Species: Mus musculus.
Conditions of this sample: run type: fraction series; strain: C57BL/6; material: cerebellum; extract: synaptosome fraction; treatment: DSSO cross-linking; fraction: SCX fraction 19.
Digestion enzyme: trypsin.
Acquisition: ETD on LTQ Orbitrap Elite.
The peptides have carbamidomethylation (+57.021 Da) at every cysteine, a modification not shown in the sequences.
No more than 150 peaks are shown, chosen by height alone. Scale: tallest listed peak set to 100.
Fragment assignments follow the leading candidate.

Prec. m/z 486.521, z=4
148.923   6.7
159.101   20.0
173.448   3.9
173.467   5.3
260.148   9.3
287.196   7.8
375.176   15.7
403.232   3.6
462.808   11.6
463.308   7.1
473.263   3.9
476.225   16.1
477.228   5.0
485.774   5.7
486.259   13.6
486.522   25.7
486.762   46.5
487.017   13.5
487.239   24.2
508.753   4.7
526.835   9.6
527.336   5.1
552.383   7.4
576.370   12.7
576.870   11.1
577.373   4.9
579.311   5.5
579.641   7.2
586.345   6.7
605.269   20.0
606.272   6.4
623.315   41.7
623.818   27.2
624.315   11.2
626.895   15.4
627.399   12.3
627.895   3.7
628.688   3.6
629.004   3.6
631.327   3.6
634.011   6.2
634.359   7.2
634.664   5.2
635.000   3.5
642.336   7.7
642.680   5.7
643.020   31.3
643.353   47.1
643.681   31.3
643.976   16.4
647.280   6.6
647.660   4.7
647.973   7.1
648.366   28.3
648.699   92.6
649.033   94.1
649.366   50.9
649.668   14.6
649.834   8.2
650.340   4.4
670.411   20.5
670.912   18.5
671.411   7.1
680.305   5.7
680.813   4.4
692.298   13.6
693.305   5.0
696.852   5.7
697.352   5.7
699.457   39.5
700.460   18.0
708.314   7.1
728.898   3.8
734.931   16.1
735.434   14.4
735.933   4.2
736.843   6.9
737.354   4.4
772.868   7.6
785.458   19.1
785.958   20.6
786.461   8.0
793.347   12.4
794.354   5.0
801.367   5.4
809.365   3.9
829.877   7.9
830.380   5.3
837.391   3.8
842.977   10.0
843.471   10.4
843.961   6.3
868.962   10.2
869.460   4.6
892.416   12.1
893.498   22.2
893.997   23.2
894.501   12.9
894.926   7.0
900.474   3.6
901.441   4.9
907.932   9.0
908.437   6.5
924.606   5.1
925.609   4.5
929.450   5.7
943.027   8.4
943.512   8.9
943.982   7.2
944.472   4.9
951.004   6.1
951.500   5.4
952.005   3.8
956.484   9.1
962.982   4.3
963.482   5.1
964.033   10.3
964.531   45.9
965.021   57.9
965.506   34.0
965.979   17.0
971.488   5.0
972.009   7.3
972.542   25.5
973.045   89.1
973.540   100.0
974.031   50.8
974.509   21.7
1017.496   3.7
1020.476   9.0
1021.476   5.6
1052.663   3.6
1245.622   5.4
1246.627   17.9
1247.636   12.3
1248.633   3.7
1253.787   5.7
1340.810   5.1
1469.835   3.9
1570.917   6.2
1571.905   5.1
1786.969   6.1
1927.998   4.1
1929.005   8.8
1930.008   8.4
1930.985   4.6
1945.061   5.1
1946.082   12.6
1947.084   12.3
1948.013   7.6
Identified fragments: 708.31 = y6 | 809.37 = y7 | 908.44 = y8 | 159.10 = z1 | 260.15 = z2 | 375.18 = z3 | 476.23 = z4 | 605.27 = z5 | 692.30 = z6 | 793.35 = z7 | 892.42 = z8 | 1020.48 = z9 | 1245.62 = z11 | 623.32 = z11^2 | 696.85 = z12^2 | 552.38 = c5 | 699.46 = c6 | 924.61 = c8 | 462.81 = c8^2 | 1052.66 = c9 | 526.84 = c9^2 | 576.37 = c10^2 | 626.90 = c11^2 | 670.41 = c12^2 | 734.93 = c13^2 | 785.46 = c14^2 | 842.98 = c15^2 | 893.50 = c16^2 | 606.27 = z5+H | 693.31 = z6+H | 794.35 = z7+H | 1021.48 = z9+H | 1246.63 = z11+H | 486.52 = p^4 | 463.31 = c8^2 M+1 | 477.23 = z4 M+1 | 527.34 = c9^2 M+1 | 576.87 = c10^2 M+1 | 577.37 = c10^2 M+2 | 623.82 = z11^2 M+1 | 624.32 = z11^2 M+2 | 627.40 = c11^2 M+1 | 670.91 = c12^2 M+1 | 671.41 = c12^2 M+2 | 697.35 = z12^2 M+1 | 700.46 = c6 M+1 | 735.43 = c13^2 M+1 | 735.93 = c13^2 M+2 | 785.96 = c14^2 M+1 | 786.46 = c14^2 M+2 | 894.00 = c16^2 M+1 | 894.50 = c16^2 M+2 | 925.61 = c8 M+1 | 1247.64 = z11+H M+1 | 1248.63 = z11+H M+2
Rank 1: KLVPPFKPQVTSETDTR (99%)
Elemental formula: C87H143N23O27 | Calculated mass: 1942.0524 Da | Matched intensity: 33% | From protein: RAC-gamma serine/threonine-protein kinase (Akt3, Q9WUA6) | Precursor neutral mass: 1942.055 Da | Order not fixed by the main ion series: K1-P5, K7-P8